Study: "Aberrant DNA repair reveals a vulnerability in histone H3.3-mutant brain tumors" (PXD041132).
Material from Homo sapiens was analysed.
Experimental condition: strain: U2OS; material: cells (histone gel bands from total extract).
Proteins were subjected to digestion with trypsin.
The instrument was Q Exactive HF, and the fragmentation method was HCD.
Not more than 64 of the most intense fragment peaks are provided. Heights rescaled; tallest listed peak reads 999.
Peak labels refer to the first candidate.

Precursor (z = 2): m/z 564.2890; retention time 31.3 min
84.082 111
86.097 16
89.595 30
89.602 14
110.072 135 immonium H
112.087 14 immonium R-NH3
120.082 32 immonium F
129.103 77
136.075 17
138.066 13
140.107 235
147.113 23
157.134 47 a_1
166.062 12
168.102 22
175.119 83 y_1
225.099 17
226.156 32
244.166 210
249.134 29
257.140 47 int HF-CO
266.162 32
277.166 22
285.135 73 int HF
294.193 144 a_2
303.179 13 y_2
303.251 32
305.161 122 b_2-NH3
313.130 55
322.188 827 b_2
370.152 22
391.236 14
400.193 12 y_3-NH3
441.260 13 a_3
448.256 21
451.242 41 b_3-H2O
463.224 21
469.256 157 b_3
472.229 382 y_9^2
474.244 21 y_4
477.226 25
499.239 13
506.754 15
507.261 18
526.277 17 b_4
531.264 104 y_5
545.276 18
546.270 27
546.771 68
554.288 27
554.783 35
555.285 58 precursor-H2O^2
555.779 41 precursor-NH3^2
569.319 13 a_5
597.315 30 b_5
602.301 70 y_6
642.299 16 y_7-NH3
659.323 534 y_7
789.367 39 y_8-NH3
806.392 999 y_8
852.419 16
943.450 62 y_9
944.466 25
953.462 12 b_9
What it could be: {"K[+56.0262]HFGAGGNQR": 0.85, "[+56.0262]-KHFGAGGNQR": 0.05}
Same sequence; the site is what is uncertain.
Molecular formula: C48H74N18O14; Precursor mass error: +0.2 ppm; Share of listed intensity explained: 75%; Bonds covered: 8 of 9; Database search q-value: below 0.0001; Protein match: Vacuolar protein sorting-associated protein 35 (VPS35, Q96QK1); Taxon: Homo sapiens; Measured neutral mass: 1126.563 Da